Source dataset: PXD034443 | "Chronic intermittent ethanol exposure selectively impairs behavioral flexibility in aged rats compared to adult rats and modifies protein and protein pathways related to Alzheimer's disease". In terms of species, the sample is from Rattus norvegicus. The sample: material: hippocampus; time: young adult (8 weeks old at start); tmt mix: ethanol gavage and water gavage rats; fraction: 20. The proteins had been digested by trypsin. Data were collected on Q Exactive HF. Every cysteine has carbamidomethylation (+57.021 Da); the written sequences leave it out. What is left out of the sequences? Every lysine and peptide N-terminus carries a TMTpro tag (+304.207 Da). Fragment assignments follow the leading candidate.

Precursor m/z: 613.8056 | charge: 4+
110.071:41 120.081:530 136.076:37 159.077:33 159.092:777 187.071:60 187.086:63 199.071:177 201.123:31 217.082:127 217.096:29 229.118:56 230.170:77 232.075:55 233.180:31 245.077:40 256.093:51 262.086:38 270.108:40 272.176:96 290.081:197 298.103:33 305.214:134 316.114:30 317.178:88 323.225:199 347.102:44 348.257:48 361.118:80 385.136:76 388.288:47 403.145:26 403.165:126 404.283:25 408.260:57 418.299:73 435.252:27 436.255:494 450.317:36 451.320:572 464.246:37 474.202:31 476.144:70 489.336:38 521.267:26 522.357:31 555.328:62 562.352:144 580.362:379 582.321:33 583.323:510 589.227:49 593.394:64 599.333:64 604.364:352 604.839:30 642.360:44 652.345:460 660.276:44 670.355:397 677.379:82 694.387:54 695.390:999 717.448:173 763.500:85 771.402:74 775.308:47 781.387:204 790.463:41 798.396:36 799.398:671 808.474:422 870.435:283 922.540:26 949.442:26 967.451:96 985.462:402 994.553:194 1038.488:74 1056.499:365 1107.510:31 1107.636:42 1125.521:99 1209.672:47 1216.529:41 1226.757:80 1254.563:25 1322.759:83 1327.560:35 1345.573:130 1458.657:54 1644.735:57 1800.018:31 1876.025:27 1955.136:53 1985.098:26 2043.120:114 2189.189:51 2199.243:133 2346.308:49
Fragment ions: Imm-F at 120.081 | int. AD-CO at 159.077 | Imm-W at 159.092 | int. AD at 187.071 | int. SE-H2O at 199.071 | int. ID-CO at 201.123 | int. SE at 217.082 | int. ID at 229.118 | int. AC at 232.075 | int. DE at 245.077 | int. CE-CO at 262.086 | int. CE at 290.081 | int. EAD-H2O at 298.103 | tag ion at 305.214 | int. EAD at 316.114 | int. DAC at 347.102 | int. ACE at 361.118 | int. SEAD at 403.145 | int. CEL at 403.165 | a1 at 408.260 | b1 at 436.255 | y1 at 451.320 | int. ACEL at 474.202 | int. DACE at 476.144 | a2 at 555.328 | y2-H2O at 562.352 | y2 at 580.362 | b2 at 583.323 | a3 at 642.360 | b3-H2O at 652.345 | b3 at 670.355 | y3-H2O at 677.379 | y3 at 695.390 | a4 at 771.402 | b4-H2O at 781.387 | y4-H2O at 790.463 | b4 at 799.398 | y4 at 808.474 | b5 at 870.435 | b6-H2O at 967.451 | b6 at 985.462 | y5 at 994.553 | b7-H2O at 1038.488 | b7 at 1056.499 | y6 at 1107.636 | b8 at 1216.529 | b9-H2O at 1327.560 | b9 at 1345.573 | b10 at 1458.657 | b11 at 1644.735
Rank 1: MFSEADACELWIDEK
Confidence in the match: secure
Chemical formula: C96[13C]14H168N20[15N]4O34S2 | Monoisotopic mass: 2451.1947 Da | Precursor error: -0.6 ppm | Bond coverage: 14 of 14 | Organism: Rattus norvegicus | Neutral mass: 2451.193 Da